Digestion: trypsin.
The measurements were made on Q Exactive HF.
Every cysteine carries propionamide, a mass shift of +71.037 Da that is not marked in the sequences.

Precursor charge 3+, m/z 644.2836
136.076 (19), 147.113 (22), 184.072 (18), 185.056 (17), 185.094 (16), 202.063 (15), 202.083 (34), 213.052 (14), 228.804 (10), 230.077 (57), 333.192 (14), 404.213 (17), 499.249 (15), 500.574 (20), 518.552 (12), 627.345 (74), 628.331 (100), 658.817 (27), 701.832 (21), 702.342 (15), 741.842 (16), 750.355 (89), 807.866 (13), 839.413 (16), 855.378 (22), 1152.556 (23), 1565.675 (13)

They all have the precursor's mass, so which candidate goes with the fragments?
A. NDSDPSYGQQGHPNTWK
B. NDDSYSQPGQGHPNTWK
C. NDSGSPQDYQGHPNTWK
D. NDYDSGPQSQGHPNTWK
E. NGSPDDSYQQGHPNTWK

Candidate A. b and y ions matched to peaks: 8 for A, 5 for B, 5 for C, 4 for D and 3 for E.

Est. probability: 99%
Matched peaks: imm(Y) = 136.076 | y1 = 147.113 | PS internal = 185.094 | a2 = 202.083 | b2-17 = 213.052 | b2 = 230.077 | y2 = 333.192 | y12(2+) = 701.832 | y13-17(2+) = 741.842 | y13(2+) = 750.355 | y14(2+) = 807.866 | y7 = 839.413 | y10 = 1152.556